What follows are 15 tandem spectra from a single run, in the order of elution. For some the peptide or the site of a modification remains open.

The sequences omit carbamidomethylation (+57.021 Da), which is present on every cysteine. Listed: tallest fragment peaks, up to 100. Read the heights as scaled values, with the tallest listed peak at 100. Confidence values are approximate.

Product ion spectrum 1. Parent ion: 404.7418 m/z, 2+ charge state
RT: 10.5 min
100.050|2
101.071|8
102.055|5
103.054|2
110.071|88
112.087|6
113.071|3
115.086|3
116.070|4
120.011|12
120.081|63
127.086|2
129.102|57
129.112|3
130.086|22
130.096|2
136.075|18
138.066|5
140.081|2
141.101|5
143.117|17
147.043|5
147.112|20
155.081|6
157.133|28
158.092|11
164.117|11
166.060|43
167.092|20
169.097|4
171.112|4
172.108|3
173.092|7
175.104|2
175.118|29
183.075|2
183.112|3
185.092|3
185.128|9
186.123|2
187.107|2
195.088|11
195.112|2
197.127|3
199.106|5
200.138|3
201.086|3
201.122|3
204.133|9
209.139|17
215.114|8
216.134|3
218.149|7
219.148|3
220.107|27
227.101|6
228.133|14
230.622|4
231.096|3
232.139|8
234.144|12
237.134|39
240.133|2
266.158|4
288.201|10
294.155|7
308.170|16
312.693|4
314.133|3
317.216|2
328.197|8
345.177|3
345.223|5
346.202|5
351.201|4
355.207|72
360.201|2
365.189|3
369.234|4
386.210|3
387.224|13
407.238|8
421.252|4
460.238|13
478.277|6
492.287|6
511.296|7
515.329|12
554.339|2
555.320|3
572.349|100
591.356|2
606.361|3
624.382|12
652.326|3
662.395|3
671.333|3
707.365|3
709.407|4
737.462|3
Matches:
1. VHGGILGR 85%
PTMs: none
Chemical formula: C35H61N13O9
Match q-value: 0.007
Identified fragments: 175.118 = y1+, 232.139 = y2+, 345.223 = y3+, 515.329 = y5+, 572.349 = y6+, 709.407 = y7+, 355.207 = y7++, 237.134 = b2+, 294.155 = b3+, 158.092 = y1-NH3+, 215.114 = y2-NH3+, 328.197 = y3-NH3+, 555.320 = y6-NH3+, 209.139 = a2+, 266.158 = a3+, 228.133 = internal-GGI, 365.189 = internal-HGGI, 110.071 = immonium H, 112.087 = immonium R-NH3, 129.112 = immonium R

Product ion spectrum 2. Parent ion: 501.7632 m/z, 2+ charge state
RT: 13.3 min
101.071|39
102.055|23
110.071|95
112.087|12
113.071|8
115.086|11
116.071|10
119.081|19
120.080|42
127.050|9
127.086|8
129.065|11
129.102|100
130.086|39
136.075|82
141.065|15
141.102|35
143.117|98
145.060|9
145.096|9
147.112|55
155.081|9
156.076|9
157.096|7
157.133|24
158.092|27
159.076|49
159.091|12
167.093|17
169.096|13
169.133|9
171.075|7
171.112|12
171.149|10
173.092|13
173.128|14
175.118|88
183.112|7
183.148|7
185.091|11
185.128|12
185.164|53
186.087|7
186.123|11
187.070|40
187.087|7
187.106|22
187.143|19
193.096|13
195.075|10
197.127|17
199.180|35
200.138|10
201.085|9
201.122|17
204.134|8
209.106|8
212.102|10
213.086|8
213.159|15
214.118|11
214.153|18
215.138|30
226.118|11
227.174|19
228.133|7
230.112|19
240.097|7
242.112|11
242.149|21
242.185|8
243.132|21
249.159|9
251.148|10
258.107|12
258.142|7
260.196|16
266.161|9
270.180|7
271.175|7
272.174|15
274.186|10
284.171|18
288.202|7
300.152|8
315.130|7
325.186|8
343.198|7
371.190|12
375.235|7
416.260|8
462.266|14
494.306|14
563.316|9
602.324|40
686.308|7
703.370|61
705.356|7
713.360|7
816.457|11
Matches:
1. DALTGEQIR 80%
Identified fragments: 175.118 = y1+, 288.202 = y2+, 416.260 = y3+, 602.324 = y5+, 703.370 = y6+, 816.457 = y7+, 187.070 = b2+, 300.152 = b3+, 158.092 = y1-NH3+, 271.175 = y2-NH3+, 159.076 = a2+, 101.071 = immonium Q, 102.055 = immonium E, 112.087 = immonium R-NH3

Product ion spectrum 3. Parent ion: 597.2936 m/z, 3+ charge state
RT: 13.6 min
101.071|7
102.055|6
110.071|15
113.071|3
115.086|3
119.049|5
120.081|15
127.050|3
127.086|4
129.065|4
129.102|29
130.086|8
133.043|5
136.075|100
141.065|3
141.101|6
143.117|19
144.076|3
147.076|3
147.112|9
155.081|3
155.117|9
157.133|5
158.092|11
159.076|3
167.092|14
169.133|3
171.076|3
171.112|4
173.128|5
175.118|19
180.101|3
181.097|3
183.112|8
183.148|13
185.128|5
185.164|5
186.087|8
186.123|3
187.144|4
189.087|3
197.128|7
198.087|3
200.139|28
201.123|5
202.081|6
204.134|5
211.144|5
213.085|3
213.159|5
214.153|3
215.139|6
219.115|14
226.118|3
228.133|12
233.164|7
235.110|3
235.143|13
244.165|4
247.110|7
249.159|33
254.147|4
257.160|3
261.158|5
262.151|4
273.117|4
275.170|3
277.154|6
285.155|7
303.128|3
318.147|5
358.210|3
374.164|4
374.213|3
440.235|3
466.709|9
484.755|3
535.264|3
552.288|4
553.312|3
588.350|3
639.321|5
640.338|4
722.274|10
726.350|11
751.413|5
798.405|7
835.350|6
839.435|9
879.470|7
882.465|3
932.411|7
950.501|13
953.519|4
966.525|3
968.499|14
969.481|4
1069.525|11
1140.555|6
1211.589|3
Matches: no reliable match

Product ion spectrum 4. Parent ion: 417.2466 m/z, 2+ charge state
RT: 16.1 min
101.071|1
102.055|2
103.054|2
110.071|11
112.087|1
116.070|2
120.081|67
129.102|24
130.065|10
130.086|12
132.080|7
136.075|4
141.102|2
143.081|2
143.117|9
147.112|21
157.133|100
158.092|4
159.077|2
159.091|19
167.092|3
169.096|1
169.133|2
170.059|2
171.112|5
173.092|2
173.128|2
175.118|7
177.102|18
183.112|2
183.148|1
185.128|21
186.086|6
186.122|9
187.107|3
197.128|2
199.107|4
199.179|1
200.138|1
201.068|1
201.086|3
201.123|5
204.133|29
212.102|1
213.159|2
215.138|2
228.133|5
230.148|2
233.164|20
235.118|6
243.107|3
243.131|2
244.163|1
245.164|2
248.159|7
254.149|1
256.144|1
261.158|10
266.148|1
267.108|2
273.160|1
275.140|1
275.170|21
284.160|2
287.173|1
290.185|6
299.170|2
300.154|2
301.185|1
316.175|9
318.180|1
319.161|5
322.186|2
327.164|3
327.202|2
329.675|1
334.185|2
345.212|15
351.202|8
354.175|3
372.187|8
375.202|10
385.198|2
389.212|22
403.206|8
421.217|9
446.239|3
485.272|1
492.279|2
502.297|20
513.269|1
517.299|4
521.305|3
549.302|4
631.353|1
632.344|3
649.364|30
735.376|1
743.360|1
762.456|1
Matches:
1. ALFLNAGK 99%
PTMs: none
Chemical formula: C39H64N10O10
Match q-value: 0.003
Identified fragments: 147.112 = y1+, 204.133 = y2+, 275.170 = y3+, 389.212 = y4+, 502.297 = y5+, 649.364 = y6+, 185.128 = b2+, 129.102 = y1-H2O+, 130.086 = y1-NH3+, 186.122 = y2-H2O+, 187.107 = y2-NH3+, 372.187 = y4-NH3+, 485.272 = y5-NH3+, 157.133 = a2+, 158.092 = internal-NA-CO, 186.086 = internal-NA, 200.138 = internal-LN-CO, 228.133 = internal-LN, 233.164 = internal-LF-CO, 243.107 = internal-NAG, 261.158 = internal-LF, 299.170 = internal-LNA, 375.202 = internal-FLN, 446.239 = internal-FLNA, 120.081 = immonium F
Likely co-fragmented peptide: HPVSPWGFPTK/3 at m/z 418.22, with 235.118 = b2+, 248.159 = y2+, 334.185 = b3+, 345.212 = y3+, 421.217 = b4+, 492.279 = y4+, 549.302 = y5+, 735.376 = y6+

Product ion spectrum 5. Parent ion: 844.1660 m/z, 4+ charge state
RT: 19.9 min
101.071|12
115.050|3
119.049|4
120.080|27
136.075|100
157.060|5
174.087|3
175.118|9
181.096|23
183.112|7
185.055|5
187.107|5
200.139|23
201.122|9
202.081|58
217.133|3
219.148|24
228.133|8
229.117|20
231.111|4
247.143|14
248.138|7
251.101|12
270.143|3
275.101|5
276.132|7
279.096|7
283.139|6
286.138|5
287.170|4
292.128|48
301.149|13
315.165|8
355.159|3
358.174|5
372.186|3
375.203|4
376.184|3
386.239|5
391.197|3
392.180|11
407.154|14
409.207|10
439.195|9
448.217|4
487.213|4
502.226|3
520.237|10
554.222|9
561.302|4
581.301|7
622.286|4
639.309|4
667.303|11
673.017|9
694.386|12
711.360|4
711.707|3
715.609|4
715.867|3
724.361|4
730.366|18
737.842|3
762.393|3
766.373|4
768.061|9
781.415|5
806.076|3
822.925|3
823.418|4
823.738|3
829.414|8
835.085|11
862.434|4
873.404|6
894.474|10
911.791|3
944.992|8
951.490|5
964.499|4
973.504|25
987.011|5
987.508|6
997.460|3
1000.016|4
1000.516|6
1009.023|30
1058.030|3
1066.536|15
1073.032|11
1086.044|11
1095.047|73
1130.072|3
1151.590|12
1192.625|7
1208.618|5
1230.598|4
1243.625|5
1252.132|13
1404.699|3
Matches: unidentified

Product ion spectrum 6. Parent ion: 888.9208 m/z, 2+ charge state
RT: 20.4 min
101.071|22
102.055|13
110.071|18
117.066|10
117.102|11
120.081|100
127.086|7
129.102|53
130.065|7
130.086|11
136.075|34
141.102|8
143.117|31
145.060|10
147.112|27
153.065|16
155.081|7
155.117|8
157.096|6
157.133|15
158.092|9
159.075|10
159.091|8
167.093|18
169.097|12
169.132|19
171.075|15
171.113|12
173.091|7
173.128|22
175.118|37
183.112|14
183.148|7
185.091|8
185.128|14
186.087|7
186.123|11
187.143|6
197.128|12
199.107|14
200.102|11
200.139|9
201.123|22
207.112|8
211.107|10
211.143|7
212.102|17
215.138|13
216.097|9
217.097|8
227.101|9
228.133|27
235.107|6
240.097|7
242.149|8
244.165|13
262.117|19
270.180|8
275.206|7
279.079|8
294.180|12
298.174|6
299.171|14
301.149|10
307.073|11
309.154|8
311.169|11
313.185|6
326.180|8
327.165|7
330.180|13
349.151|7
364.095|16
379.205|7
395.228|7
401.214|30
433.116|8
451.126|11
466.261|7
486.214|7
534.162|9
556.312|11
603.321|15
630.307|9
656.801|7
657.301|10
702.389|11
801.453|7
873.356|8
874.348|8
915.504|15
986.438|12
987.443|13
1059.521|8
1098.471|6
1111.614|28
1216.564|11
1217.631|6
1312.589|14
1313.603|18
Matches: unassigned

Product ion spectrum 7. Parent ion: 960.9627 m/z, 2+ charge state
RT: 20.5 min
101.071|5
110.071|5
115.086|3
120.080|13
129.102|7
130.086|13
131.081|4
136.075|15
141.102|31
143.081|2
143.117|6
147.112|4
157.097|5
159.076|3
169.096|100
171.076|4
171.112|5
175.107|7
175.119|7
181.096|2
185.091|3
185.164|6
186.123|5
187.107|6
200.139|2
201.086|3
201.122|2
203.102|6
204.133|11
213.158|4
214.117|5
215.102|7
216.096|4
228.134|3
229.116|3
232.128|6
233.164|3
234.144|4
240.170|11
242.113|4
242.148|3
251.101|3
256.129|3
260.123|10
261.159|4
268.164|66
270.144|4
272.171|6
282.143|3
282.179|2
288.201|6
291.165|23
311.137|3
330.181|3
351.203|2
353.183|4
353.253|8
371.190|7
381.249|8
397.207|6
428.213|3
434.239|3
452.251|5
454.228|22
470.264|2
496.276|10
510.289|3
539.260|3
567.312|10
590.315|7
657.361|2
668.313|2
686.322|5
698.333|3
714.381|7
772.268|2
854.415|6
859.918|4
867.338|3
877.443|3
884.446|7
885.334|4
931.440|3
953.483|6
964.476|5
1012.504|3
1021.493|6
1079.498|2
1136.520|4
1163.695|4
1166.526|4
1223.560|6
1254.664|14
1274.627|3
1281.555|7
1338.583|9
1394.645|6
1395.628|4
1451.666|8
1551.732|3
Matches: no peptide assigned

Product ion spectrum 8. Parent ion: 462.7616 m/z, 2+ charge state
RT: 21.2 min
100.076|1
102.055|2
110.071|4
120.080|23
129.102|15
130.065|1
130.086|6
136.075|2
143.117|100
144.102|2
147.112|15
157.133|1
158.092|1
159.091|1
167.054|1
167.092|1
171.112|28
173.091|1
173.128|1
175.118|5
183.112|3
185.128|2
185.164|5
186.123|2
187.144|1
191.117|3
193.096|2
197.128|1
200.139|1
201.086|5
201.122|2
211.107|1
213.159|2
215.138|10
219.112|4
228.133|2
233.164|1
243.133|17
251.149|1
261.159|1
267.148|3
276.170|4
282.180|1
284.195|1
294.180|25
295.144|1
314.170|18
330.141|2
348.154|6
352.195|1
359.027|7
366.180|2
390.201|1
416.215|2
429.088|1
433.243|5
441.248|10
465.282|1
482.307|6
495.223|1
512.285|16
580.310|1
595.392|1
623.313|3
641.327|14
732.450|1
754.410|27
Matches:
1. VAIEHLDK 45%
Identified fragments: 147.112 = y1+, 512.285 = y4+, 641.327 = y5+, 754.410 = y6+, 171.112 = b2+, 284.195 = b3+, 129.102 = y1-H2O+, 130.086 = y1-NH3+, 623.313 = y5-H2O+, 143.117 = a2+, 157.133 = internal-AI-CO, 185.128 = internal-AI, 215.138 = internal-IE-CO, 243.133 = internal-IE, 251.149 = internal-HL, 314.170 = internal-AIE, 495.223 = internal-EHLD, 102.055 = immonium E, 110.071 = immonium H

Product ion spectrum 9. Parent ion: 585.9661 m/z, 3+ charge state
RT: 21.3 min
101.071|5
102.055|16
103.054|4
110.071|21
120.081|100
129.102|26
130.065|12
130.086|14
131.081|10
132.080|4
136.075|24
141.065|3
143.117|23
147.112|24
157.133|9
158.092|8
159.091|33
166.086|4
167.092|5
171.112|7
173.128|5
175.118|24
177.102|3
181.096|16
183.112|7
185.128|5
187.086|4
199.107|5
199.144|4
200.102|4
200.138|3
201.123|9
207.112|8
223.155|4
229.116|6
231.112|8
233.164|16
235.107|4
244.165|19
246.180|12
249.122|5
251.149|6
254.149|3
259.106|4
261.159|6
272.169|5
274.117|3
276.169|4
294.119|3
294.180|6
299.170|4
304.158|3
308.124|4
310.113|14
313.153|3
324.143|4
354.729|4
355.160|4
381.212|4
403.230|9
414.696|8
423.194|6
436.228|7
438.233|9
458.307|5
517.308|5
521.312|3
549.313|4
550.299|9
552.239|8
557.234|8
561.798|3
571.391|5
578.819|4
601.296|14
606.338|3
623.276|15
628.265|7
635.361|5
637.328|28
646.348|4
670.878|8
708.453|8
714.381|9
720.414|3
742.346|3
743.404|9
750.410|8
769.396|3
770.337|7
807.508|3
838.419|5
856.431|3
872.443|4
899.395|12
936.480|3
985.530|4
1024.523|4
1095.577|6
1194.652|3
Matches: not identified

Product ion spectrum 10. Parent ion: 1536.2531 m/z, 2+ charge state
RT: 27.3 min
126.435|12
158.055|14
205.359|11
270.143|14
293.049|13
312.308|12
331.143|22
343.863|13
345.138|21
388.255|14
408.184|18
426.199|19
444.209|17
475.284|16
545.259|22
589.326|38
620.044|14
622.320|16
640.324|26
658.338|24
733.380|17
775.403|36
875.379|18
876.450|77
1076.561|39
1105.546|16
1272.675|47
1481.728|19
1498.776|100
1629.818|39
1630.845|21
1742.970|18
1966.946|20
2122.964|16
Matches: none found

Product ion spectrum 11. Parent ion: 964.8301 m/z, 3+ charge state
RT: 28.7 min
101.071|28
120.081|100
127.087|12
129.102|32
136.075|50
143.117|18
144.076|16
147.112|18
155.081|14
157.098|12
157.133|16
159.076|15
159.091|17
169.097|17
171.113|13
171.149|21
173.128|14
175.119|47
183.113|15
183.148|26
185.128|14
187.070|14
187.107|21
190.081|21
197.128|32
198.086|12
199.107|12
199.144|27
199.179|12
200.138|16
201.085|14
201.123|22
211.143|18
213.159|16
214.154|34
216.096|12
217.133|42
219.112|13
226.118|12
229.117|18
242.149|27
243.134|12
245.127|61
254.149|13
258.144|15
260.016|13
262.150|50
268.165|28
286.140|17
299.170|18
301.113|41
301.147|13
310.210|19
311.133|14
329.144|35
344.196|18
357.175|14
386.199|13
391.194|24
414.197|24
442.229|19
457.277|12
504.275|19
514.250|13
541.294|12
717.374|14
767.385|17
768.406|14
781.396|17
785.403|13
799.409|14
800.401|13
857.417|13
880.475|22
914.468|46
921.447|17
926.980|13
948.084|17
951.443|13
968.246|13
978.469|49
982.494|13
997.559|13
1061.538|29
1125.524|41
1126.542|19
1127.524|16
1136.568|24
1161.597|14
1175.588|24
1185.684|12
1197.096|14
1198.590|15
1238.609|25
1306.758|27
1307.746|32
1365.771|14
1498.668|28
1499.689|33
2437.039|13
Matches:
1. VVSIGDIDVANDLPFVLFGGM(ox)NVLESR 90%
PTMs: oxidation on M21
Chemical formula: C129H206N32O41S
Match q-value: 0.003
Identified fragments: 175.119 = y1+, 262.150 = y2+, 391.194 = y3+, 504.275 = y4+, 921.447 = y8+, 978.469 = y9+, 1125.524 = y10+, 1238.609 = y11+, 1161.597 = y21++, 199.144 = b2+, 799.409 = b8+, 1198.590 = b12+, 245.127 = y2-NH3+, 914.468 = y9-CH4SO+, 1061.538 = y10-CH4SO+, 268.165 = b3-H2O+, 781.396 = b8-H2O+, 880.475 = b9-H2O+, 171.149 = a2+, 258.144 = internal-SIG, 286.140 = internal-IGD, 301.113 = internal-AND, 344.196 = internal-PFV, 414.197 = internal-ANDL, 457.277 = internal-LPFV, 120.081 = immonium F

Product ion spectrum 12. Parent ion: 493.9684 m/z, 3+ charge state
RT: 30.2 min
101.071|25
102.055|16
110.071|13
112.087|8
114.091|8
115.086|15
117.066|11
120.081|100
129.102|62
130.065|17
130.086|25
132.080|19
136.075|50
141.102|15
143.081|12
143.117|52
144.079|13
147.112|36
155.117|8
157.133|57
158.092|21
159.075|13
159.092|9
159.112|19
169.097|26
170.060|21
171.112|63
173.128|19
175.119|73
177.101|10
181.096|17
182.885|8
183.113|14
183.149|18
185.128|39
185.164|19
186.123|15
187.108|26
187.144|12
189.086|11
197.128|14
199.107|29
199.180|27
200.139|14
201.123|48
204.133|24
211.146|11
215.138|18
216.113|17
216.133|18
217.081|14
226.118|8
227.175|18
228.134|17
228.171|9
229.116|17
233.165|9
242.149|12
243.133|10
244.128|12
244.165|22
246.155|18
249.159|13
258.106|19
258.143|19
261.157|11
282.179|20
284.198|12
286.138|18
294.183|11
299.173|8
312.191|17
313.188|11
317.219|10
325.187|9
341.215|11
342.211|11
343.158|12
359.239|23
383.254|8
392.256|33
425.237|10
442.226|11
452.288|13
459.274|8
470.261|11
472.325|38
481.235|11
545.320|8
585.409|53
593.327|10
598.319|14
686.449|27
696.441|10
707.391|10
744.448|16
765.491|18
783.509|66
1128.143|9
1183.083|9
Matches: unassigned

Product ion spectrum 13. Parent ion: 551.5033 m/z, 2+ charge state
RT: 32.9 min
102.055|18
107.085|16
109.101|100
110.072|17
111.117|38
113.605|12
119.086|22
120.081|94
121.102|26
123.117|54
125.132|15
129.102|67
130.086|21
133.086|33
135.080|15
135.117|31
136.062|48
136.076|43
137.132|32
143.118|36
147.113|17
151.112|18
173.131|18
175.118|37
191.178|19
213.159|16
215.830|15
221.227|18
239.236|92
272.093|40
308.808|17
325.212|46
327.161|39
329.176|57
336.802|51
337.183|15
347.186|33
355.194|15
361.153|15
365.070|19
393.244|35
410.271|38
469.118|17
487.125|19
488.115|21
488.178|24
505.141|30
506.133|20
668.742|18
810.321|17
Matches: no peptide assigned

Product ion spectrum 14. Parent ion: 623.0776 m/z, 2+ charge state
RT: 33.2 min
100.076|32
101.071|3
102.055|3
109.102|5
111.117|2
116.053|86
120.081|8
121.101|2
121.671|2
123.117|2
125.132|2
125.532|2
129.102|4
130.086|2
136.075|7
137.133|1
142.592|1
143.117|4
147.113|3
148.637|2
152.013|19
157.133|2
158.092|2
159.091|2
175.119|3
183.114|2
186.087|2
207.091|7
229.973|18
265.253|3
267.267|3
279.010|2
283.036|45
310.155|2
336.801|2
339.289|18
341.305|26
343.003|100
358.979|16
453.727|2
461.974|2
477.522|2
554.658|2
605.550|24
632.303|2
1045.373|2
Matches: not identified

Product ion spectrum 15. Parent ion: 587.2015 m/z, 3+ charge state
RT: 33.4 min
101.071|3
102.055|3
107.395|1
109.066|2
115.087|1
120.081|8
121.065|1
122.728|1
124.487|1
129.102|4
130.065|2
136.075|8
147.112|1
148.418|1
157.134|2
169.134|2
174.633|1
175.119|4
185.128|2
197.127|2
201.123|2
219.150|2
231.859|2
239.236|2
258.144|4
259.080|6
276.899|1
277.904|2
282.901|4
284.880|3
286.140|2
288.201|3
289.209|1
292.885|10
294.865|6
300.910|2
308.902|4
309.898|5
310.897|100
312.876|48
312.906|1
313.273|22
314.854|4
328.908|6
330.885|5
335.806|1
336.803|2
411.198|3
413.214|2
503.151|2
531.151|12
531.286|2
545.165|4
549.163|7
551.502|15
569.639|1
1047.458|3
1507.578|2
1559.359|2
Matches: no confident match

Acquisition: Digest: trypsin. Note that the data were acquired on Q Exactive HF with HCD fragmentation.